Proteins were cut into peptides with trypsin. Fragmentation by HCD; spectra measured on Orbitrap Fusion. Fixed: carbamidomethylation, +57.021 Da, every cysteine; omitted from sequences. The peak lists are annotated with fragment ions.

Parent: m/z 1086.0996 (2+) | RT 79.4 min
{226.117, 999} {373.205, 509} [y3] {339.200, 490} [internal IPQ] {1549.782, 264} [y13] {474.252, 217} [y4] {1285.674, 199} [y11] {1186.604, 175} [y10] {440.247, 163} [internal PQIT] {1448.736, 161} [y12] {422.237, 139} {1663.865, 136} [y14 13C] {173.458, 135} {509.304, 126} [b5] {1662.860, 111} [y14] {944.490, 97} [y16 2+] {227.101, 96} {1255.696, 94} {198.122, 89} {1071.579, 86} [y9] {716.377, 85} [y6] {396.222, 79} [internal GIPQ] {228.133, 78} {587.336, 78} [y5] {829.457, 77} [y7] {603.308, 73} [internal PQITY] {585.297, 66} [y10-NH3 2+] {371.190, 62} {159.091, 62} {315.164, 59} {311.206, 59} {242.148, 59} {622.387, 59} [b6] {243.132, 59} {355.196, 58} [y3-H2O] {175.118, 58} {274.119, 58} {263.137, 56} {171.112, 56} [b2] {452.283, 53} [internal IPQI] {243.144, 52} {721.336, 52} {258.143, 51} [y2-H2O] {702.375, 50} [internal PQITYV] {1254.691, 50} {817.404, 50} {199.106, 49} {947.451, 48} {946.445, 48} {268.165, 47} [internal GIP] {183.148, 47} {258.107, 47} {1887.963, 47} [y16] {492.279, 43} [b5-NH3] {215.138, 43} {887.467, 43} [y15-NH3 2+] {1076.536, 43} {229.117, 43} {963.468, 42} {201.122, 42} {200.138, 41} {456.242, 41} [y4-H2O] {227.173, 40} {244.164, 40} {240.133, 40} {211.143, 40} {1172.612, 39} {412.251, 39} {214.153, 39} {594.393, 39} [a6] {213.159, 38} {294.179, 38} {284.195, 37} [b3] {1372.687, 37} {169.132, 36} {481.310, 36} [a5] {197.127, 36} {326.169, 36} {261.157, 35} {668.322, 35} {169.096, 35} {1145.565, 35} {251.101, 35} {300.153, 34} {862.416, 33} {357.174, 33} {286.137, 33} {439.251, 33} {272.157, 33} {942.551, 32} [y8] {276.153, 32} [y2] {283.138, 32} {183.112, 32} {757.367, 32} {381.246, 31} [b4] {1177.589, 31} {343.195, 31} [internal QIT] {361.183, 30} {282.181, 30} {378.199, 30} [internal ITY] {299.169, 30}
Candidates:
1. LGIPQITYVDEILELTPEK	confident, 99%
Mods: none; Molecular formula: C100H163N21O32; Theoretical neutral mass: 2170.1773 Da; Bonds covered: 16 of 18; Precursor neutral mass: 2170.185 Da